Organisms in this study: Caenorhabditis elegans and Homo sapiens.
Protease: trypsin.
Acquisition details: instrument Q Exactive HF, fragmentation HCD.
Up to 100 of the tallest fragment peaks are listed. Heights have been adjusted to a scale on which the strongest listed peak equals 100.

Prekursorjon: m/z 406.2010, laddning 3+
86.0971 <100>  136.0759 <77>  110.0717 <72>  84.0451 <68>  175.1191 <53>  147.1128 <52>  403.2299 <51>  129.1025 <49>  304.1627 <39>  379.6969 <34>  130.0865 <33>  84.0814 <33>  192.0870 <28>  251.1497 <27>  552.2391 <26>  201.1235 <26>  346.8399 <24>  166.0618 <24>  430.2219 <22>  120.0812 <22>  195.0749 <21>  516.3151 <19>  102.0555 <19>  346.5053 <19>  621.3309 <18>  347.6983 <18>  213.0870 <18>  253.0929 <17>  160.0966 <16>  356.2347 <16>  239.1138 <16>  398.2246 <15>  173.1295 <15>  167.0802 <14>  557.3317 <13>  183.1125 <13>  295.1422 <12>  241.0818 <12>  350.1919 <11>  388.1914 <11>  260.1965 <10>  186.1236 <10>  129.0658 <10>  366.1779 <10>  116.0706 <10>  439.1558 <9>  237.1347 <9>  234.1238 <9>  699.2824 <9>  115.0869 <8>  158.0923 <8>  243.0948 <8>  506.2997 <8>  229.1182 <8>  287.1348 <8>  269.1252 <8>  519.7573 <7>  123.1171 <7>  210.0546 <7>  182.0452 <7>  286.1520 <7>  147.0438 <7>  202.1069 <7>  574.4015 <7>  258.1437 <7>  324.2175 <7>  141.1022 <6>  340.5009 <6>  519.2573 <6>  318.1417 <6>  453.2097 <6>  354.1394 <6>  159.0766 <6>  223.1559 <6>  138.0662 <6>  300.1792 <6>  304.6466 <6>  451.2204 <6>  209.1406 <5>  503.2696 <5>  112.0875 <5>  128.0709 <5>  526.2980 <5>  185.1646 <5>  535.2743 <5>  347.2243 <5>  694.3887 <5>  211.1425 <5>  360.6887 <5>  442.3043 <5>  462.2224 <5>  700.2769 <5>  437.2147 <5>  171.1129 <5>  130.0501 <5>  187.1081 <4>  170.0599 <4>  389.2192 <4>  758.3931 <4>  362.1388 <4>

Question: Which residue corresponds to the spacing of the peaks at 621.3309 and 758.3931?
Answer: Here the gap is 137.0622, a match for histidine (H) with its residue mass of 137.0589.

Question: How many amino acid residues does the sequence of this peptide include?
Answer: Its length is 10 residues.

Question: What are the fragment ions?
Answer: 84.0451 (Imm-E-H2O), 84.0814 (Imm-K-NH3), 86.0971 (Imm-L/I), 102.0555 (a1), 110.0717 (Imm-H), 129.1025 (y1-H2O), 130.0865 (y1-NH3), 147.1128 (y1), 241.0818 (b2-H2O), 260.1965 (y2), 347.6983 (y6-CH4SO++), 354.1394 (int. THD), 362.1388 (int. DVM(ox)), 379.6969 (y6++), 389.2192 (y3-H2O), 398.2246 (y7-CH4SO++), 430.2219 (y7++), 442.3043 (y4-CH4SO), 453.2097 (int. VTHD), 506.2997 (y4), 535.2743 (y9-H2O++), 557.3317 (y5-CH4SO), 621.3309 (y5), 694.3887 (y6-CH4SO), 758.3931 (y6)

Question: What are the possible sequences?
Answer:
1. EEVTHDVM(ox)IK - 99%

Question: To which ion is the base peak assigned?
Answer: m/z 86.0971: Imm-L/I, the immonium ion of leucine or isoleucine.

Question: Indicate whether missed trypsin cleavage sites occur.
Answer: None present.

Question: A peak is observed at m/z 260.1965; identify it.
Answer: The peak at m/z 260.1965 belongs to y2, i.e. the last 2 residues (IK), charge 1+.